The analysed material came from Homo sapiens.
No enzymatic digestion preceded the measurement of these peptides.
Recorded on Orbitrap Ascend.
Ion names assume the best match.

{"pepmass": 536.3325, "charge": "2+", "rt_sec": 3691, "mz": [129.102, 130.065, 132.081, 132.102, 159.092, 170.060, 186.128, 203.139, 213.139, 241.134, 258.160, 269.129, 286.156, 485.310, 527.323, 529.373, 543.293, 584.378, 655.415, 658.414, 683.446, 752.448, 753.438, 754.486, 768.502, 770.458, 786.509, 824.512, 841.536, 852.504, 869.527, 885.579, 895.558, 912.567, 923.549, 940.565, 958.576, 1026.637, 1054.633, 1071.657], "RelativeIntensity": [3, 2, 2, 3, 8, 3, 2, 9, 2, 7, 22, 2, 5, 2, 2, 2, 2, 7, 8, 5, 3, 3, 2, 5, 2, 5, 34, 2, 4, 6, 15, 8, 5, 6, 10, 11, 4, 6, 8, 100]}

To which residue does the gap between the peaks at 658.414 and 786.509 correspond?
Gap 128.095: lysine (K), residue mass 128.095.

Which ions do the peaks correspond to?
{"132.102": "y1", "203.139": "y2", "529.373": "y5", "658.414": "y6", "786.509": "y7", "885.579": "y8", "286.156": "b2", "543.293": "b4", "770.458": "b6", "869.527": "b7", "940.565": "b8", "768.502": "y7-H2O", "752.448": "b6-H2O", "753.438": "b6-NH3", "852.504": "b7-NH3", "258.160": "a2", "841.536": "a7", "912.567": "a8", "527.323": "precursor-H2O++", "1071.657": "precursor", "485.310": "internal VKEK", "159.092": "immonium W"}

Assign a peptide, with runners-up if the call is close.
WVKEKVVAL
Probability: 99%

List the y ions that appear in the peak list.
y1, y2, y5, y6, y7 and y8.